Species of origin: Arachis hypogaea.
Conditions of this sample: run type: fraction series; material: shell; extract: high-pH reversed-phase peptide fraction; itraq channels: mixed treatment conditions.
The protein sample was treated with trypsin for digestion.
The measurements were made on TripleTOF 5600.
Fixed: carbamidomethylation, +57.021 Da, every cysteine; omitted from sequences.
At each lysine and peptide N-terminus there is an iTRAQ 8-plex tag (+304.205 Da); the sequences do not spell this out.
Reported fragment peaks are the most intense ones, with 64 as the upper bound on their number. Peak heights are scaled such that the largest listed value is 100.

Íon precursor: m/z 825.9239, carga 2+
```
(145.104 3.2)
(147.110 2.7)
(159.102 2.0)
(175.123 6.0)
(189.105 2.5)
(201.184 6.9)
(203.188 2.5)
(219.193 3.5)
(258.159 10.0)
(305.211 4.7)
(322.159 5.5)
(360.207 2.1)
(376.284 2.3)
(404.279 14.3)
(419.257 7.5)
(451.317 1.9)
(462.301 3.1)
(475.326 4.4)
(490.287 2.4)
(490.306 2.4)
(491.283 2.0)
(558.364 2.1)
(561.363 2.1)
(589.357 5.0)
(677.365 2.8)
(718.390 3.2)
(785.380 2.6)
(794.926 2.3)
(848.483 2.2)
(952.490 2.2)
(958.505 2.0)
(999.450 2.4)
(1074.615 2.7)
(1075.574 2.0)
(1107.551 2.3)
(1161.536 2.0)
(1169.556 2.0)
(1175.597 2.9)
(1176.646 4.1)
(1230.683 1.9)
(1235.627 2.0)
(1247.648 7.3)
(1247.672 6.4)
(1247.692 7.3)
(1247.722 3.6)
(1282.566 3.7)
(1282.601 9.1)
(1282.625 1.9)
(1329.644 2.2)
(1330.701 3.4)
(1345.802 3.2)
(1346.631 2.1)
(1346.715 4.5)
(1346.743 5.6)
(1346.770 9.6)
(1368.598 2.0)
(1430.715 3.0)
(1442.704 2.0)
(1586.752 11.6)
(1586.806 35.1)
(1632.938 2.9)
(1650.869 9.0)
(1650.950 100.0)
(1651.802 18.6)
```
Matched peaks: y(2) +M(ox)R = 322.159, y(9) = 1161.536, b(1) +N = 419.257, b(2) +A = 490.287, b(3) +V = 589.357, b(4) +E = 718.390, b(6) +AY = 952.490, b(9) +VYD = 1329.644, a(2) = 462.301, a(3) = 561.363, cleaved tag = 305.211
Putative peptide: NAVEAYVYDM(ox)R
Confidence in the match: highly likely, 90%
Mods: oxidation on M10 | Formula: C65[13C]7H111N18[15N]O23S | Cleavages seen: 6 of 10 | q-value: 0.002 | Species: Arachis hypogaea | Neutral mass: 1649.833 Da